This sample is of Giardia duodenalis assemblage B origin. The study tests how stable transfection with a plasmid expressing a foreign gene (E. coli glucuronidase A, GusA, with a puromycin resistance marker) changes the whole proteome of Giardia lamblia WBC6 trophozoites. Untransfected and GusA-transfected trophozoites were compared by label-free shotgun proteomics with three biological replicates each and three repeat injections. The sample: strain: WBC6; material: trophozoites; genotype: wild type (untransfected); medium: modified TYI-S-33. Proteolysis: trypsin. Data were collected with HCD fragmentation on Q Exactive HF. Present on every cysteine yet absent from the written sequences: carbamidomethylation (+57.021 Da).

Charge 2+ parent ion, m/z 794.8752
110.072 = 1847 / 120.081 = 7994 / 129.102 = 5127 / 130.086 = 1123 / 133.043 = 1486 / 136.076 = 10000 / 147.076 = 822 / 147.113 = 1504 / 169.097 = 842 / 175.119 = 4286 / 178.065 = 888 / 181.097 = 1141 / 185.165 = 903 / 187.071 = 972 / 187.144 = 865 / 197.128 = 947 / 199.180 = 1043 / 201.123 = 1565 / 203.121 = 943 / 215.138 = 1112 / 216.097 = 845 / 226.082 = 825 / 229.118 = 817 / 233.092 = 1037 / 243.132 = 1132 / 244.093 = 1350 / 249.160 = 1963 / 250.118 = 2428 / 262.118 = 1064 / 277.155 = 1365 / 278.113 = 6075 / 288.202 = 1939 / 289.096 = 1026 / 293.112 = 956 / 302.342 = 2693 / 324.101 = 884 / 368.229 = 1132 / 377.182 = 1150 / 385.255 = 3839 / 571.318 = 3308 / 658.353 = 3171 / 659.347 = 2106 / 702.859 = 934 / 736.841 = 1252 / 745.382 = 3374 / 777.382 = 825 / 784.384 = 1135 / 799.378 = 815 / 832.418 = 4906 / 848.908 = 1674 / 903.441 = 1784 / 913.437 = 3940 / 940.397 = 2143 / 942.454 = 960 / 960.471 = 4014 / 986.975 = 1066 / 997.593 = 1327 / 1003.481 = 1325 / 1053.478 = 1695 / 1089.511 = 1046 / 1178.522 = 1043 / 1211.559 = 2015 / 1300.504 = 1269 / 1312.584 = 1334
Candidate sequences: {"IYTSAISDVDFSDR": "good"}
PTMs: none | Chemical formula: C69H105N17O26 | Order not fixed by the main ion series: I1-Y2, S4-A5, S7-F11, S12-D13
Ions assigned:
110.072 = 1847 "?" / 120.081 = 7994 "immonium F" / 129.102 = 5127 "?" / 130.086 = 1123 "?" / 133.043 = 1486 "?" / 136.076 = 10000 "immonium Y" / 147.076 = 822 "?" / 147.113 = 1504 "?" / 169.097 = 842 "?" / 175.119 = 4286 "y1" / 178.065 = 888 "?" / 181.097 = 1141 "?" / 185.165 = 903 "?" / 187.071 = 972 "?" / 187.144 = 865 "?" / 197.128 = 947 "?" / 199.180 = 1043 "?" / 201.123 = 1565 "?" / 203.121 = 943 "?" / 215.138 = 1112 "?" / 216.097 = 845 "?" / 226.082 = 825 "?" / 229.118 = 817 "?" / 233.092 = 1037 "?" / 243.132 = 1132 "?" / 244.093 = 1350 "?" / 249.160 = 1963 "a2" / 250.118 = 2428 "?" / 262.118 = 1064 "?" / 277.155 = 1365 "b2" / 278.113 = 6075 "?" / 288.202 = 1939 "?" / 289.096 = 1026 "?" / 293.112 = 956 "?" / 302.342 = 2693 "?" / 324.101 = 884 "?" / 368.229 = 1132 "?" / 377.182 = 1150 "y3" / 385.255 = 3839 "?" / 571.318 = 3308 "?" / 658.353 = 3171 "?" / 659.347 = 2106 "?" / 702.859 = 934 "?" / 736.841 = 1252 "?" / 745.382 = 3374 "?" / 777.382 = 825 "?" / 784.384 = 1135 "?" / 799.378 = 815 "?" / 832.418 = 4906 "?" / 848.908 = 1674 "?" / 903.441 = 1784 "?" / 913.437 = 3940 "?" / 940.397 = 2143 "y8" / 942.454 = 960 "?" / 960.471 = 4014 "?" / 986.975 = 1066 "?" / 997.593 = 1327 "?" / 1003.481 = 1325 "?" / 1053.478 = 1695 "y9" / 1089.511 = 1046 "?" / 1178.522 = 1043 "?" / 1211.559 = 2015 "y11" / 1300.504 = 1269 "?" / 1312.584 = 1334 "y12"